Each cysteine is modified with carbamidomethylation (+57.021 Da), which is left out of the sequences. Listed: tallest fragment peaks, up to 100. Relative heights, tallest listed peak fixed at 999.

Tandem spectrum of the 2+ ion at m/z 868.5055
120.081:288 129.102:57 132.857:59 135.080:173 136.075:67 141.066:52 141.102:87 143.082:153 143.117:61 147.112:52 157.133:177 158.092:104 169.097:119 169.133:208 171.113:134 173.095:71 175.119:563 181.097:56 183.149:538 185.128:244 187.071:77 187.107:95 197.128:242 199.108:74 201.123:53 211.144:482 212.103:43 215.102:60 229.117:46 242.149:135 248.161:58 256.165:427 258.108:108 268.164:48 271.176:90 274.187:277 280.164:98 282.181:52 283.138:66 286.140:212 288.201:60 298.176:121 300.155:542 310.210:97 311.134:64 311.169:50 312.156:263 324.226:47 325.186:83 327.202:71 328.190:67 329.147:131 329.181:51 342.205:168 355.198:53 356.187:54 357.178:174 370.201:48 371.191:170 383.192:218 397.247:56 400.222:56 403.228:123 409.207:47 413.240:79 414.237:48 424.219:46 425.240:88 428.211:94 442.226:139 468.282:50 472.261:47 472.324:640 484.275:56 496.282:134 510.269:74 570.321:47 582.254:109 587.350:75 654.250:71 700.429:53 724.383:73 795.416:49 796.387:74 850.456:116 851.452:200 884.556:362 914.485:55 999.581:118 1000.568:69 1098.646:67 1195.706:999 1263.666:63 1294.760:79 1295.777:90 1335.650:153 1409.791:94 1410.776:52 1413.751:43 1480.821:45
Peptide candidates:
* AALADVPVDALLDAILR 99%
Elemental formula: C78H134N20O24
Theoretical neutral mass: 1734.9880 Da
Precursor mass error: +4.9 ppm
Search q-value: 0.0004
Observed mass: 1734.996 Da
Explained peaks: y11 1195.706, y4 472.324, y1 175.119, int. LAD 300.155, b3 256.165, y8 884.556, int. DVP 312.156, int. ADVP 383.192, int. ADV 286.140, int. ALAD 371.191, b2 143.082, b5 442.226, y9 999.581, y1-17 158.092, y13 1409.791, y2-17 271.176, int. DALL 413.240, y12 1294.760, y5 587.350, b4 327.202, y10 1098.646, y2 288.201, y6 700.429, a5 414.237, y5-17 570.321, b5-18 424.219, y14 1480.821

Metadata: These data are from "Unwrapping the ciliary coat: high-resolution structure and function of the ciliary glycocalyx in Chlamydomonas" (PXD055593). Sample species: Chlamydomonas reinhardtii. Conditions of this sample: strain: M32; genotype: wild type; material: isolated cilia. Proteins were cut into peptides with trypsin. The spectra come from Q Exactive HF, and fragmentation was by HCD.